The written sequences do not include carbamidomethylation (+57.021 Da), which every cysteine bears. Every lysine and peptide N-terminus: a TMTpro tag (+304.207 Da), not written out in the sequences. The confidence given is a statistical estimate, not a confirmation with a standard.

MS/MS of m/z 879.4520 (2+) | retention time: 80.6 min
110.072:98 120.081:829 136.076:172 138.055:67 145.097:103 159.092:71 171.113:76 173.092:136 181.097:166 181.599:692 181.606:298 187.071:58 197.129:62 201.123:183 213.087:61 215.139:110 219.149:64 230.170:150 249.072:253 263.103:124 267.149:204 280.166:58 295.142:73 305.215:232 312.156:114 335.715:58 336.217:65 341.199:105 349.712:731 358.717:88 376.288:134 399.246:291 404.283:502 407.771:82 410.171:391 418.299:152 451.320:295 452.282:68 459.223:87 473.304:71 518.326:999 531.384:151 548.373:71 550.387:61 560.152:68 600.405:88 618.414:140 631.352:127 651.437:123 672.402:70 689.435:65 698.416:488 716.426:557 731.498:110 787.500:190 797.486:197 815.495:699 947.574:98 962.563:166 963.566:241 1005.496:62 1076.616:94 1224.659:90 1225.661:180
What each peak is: y(2) (249.072), b(1) (404.283), b(2) (518.326), b(4) (716.426), b(5) (815.495), b(6) (962.563), b(8) (1224.659), b(4)-H2O (698.416), b(5)-H2O (797.486), a(1) (376.288), a(5) (787.500), internal-FFD (410.171), Imm-F (120.081), intact tag (305.215)
Possible identities:
1. VNPTVFFDITADD [99%]
Formula: C74[13C]7H121N15[15N]2O26
Explained intensity: 45%
Backbone bonds with an ion: 7 of 12
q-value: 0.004
Species: Mus musculus
Measured neutral mass: 1756.889 Da
Specificity: one end was not made by the enzyme

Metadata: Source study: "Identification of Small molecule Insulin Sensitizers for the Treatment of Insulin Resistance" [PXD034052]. Material from Mus musculus was analysed. Experimental condition: multiplex: pooled TMTpro-16plex channels of mixed experimental conditions. Protease used: trypsin. Measured on Orbitrap Eclipse (HCD).